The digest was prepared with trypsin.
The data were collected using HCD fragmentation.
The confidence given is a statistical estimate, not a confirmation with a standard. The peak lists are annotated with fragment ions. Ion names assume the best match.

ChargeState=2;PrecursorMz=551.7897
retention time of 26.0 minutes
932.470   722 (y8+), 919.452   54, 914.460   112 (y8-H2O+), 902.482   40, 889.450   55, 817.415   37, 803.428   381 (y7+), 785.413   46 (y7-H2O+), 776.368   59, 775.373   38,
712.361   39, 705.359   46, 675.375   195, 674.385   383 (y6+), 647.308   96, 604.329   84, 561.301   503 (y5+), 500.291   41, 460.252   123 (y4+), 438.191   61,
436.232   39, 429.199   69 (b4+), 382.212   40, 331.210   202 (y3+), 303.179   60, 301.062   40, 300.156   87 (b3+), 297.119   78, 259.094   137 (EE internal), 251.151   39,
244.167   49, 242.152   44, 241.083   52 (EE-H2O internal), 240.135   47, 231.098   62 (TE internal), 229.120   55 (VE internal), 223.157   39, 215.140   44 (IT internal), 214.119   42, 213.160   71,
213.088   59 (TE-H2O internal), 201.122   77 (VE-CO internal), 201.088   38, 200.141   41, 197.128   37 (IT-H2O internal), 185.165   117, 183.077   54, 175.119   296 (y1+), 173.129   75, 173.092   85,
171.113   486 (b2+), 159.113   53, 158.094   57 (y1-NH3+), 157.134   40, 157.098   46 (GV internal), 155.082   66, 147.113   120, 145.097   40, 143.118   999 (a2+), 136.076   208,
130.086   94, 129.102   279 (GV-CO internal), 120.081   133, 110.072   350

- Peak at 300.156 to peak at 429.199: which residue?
  The distance between the peaks is 129.043, which fits the residue mass of glutamate (E), 129.043.

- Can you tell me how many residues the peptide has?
  It contains 10 residues.

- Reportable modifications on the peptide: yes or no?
  No, none to report.

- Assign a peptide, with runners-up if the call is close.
  AVEEITEGVR [near certain]

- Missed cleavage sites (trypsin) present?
  Zero missed sites.